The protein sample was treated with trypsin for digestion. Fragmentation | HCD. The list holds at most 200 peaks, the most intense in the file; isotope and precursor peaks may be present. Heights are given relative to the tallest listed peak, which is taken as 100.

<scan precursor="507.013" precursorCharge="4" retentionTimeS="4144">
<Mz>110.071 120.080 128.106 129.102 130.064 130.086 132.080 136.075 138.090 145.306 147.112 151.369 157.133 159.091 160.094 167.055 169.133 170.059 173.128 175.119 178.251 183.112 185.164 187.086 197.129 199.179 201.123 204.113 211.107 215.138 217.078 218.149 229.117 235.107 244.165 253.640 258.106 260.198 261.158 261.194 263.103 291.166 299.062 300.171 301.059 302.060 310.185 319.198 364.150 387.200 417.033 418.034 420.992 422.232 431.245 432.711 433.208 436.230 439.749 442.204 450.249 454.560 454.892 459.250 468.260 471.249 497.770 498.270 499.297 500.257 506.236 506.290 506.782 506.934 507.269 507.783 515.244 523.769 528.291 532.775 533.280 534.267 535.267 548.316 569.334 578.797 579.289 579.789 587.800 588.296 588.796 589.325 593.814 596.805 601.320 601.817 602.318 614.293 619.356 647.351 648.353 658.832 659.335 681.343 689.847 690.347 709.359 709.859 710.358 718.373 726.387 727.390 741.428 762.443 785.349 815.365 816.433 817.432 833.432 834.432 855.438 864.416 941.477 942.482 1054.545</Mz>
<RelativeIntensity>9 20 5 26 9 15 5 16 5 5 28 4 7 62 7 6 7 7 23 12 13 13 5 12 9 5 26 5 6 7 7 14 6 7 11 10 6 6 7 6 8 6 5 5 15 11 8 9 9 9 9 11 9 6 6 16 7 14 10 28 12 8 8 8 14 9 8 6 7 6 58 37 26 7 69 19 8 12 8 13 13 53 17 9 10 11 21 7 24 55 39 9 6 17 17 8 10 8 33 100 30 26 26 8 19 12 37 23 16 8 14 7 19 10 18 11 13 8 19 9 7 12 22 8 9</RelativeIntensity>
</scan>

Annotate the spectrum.
y1 +K	147.112
y2 +A	218.149
y3 +T	319.198
y5 +HL	569.334
y7 +TA	741.428
y8(2+) +H	439.749
y9(2+) +G	468.260
y10(2+) +E	532.775
y11(2+) +Q	596.805
y12(2+) +W	689.847
b3 +TRE	387.200
b4 +F	534.267
b5 +L	647.351
b6 +W	833.432
y1-H2O	129.102
y1-NH3	130.086
y2-NH3	201.123
y9-H2O(2+)	459.250
y10-H2O(2+)	523.769
y11-H2O(2+)	587.800
y11-NH3(2+)	588.296
y12-NH3(2+)	681.343
a5	619.356
LT-H2O internal	197.129
LT internal	215.138
FL internal	261.158
LW internal	300.171
Imm-H	110.071
Imm-F	120.080
Imm-W	159.091
Imm-W M+1	160.094
y10(2+) M+1	533.280
b4 M+1	535.267
y11-NH3(2+) M+1	588.796
b5 M+1	648.353
y12(2+) M+1	690.347
b6 M+1	834.432

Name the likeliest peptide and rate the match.
1. TREFLWQEGHTAHLTAK [almost certain]